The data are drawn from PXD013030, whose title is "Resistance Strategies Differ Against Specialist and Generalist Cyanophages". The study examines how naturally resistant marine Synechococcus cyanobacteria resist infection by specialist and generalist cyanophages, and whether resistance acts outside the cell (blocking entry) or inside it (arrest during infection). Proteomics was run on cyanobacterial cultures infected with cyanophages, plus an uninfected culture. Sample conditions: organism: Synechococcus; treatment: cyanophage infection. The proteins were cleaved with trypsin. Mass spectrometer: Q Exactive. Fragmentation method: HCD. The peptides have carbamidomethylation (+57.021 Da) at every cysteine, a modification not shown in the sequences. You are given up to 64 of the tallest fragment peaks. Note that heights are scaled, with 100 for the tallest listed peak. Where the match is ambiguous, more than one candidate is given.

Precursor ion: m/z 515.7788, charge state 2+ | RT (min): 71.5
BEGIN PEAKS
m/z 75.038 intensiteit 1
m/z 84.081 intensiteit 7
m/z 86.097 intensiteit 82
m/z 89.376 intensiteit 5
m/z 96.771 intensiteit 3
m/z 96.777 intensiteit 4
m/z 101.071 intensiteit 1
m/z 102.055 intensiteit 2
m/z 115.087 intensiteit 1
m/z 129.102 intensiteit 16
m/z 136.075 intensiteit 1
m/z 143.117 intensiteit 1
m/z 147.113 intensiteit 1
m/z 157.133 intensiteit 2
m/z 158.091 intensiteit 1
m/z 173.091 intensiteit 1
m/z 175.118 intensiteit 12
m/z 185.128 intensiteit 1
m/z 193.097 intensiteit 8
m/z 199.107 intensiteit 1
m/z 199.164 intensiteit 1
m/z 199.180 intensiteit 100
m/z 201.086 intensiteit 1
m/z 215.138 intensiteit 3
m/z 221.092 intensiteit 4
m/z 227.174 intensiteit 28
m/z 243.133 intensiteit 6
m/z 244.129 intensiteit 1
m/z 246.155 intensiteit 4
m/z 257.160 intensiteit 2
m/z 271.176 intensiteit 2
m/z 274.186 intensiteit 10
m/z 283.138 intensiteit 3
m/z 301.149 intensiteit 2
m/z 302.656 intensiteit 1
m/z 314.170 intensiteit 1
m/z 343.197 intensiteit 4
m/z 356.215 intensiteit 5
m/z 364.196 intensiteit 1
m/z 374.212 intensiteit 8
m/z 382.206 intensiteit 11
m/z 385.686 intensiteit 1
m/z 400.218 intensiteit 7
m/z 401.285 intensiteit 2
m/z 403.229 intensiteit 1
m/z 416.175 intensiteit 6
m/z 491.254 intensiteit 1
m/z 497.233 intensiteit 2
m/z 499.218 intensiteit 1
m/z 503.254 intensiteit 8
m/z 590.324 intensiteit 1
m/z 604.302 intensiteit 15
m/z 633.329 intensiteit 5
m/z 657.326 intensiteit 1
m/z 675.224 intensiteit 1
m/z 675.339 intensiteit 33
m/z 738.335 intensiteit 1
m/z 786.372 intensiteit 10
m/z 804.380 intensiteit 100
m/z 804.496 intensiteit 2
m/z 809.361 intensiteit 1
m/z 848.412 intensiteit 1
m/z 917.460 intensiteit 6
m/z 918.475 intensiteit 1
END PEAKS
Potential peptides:
  LIEATEQAR | 0.99
Modified residues: none | Precursor mass error: -2.4 ppm | Measured neutral mass: 1029.543 Da
Peak identities:
86.097 imm(L/I)
101.071 imm(Q)
102.055 imm(E)
158.091 y1-17
173.091 AT internal
175.118 y1
199.180 a2
201.086 EA internal
215.138 IE-28 internal
227.174 b2
243.133 IE internal
246.155 y2
302.656 y5(2+)
314.170 IEA internal
356.215 b3
374.212 y3
503.254 y4
604.302 y5
657.326 y6-18
675.339 y6
786.372 y7-18
804.380 y7
917.460 y8